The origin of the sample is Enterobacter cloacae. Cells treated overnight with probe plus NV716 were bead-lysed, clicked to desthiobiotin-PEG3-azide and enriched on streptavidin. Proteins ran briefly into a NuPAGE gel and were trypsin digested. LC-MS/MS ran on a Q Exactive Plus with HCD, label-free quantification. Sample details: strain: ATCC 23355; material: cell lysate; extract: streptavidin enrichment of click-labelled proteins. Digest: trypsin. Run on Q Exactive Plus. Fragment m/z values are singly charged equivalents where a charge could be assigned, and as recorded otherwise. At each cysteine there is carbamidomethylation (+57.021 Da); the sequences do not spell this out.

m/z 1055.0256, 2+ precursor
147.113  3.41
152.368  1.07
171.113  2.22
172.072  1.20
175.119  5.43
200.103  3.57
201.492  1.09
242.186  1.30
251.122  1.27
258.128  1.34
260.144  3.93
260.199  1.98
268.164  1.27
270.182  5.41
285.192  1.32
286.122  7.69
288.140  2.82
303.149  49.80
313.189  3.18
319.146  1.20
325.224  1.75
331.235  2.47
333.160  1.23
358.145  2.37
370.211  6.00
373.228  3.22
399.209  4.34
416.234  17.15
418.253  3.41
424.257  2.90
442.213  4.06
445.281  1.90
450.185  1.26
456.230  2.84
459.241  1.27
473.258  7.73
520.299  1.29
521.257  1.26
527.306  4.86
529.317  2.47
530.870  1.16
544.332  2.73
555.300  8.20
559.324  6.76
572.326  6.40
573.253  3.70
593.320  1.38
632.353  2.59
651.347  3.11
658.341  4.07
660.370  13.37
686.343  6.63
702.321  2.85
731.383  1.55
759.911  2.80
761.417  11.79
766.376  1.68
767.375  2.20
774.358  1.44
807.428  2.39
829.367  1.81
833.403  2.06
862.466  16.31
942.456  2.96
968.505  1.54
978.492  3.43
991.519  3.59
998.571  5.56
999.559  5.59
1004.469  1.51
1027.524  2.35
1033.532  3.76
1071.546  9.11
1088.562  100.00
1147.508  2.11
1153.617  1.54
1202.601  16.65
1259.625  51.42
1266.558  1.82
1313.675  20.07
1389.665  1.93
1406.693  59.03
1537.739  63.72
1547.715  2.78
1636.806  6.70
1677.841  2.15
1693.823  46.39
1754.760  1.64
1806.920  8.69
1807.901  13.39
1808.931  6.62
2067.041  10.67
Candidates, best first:
1) MK[+43.0058]IGVMFGNPETTTGGNALK - 90%
PTMs: carbamylation on K2
Precursor error: -1.3 ppm
Share of listed intensity explained: 76%
Bond coverage: 17 of 19
Taxon: Enterobacter cloacae
Observed mass: 2108.037 Da
Peak labels: 147.113: y(1) | 171.113: internal-IG | 172.072: internal-GN | 242.186: y(2)-H2O | 260.199: y(2) | 270.182: internal-IGV | 285.192: internal-K[+43.0058]I | 286.122: b(2)-NH3 | 288.140: internal-GVM | 303.149: b(2) | 331.235: y(3) | 399.209: b(3)-NH3 | 416.234: b(3) | 445.281: y(4) | 450.185: internal-MFGN | 456.230: b(4)-NH3 | 473.258: b(4) | 544.332: a(5) | 555.300: b(5)-NH3 | 559.324: y(6) | 572.326: b(5) | 660.370: y(7) | 686.343: b(6)-NH3 | 761.417: y(8) | 833.403: b(7)-NH3 | 862.466: y(9) | 991.519: y(10) | 1004.469: b(9)-NH3 | 1071.546: y(11)-NH3 | 1088.562: y(11) | 1202.601: y(12) | 1259.625: y(13) | 1389.665: y(14)-NH3 | 1406.693: y(14) | 1537.739: y(15) | 1636.806: y(16) | 1693.823: y(17) | 1806.920: y(18)